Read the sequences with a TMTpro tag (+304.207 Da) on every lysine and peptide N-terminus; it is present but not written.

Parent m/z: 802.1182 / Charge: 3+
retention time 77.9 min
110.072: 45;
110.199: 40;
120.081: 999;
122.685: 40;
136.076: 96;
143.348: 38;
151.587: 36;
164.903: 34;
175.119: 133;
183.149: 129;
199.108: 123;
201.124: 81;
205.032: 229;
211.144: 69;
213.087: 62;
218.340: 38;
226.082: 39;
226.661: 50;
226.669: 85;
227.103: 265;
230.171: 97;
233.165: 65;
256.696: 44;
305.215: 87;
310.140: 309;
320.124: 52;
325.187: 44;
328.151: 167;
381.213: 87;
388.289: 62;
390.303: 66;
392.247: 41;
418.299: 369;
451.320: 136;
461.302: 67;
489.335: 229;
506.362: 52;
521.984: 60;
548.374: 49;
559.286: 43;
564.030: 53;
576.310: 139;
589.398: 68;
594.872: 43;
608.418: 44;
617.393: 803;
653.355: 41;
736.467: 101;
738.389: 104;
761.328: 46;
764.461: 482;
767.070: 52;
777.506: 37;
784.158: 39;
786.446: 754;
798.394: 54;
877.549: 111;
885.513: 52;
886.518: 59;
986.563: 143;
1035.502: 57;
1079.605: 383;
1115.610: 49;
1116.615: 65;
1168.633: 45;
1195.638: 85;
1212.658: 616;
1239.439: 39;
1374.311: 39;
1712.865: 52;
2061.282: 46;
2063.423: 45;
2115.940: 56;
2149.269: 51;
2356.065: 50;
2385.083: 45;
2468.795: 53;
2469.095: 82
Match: IAQFLSDIPETVPLSTVNR
Estimated probability: 0.99
Cleavages seen: 13 of 18; Protein match: 3-ketoacyl-CoA thiolase, peroxisomal (ACAA1, P09110); Location: 103-121; Species: Homo sapiens; Precursor neutral mass: 2403.333 Da; Order not shown by the fragments: S6-D7, P13-L14, S15-N18
Matched peaks: 120.081 -> imm. F, 175.119 -> y1, 183.149 -> internal-IP-CO, 199.108 -> internal-PE-CO, 201.124 -> internal-LS, 211.144 -> internal-IP, 227.103 -> internal-PE, 305.215 -> intact tag, 310.140 -> internal-PET-H2O, 328.151 -> internal-PET, 390.303 -> a1, 418.299 -> b1, 489.335 -> b2, 559.286 -> y5-NH3, 576.310 -> y5, 589.398 -> a3, 617.393 -> b3, 736.467 -> a4, 764.461 -> b4, 786.446 -> y7, 877.549 -> b5, 885.513 -> y8, 886.518 -> y8 M+1, 986.563 -> y9, 1079.605 -> b7, 1115.610 -> y10, 1116.615 -> y10 M+1, 1195.638 -> y11-NH3, 1212.658 -> y11

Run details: The sample analysed here came from Homo sapiens. Enzyme: trypsin. Data were collected with HCD fragmentation on Orbitrap Exploris 480.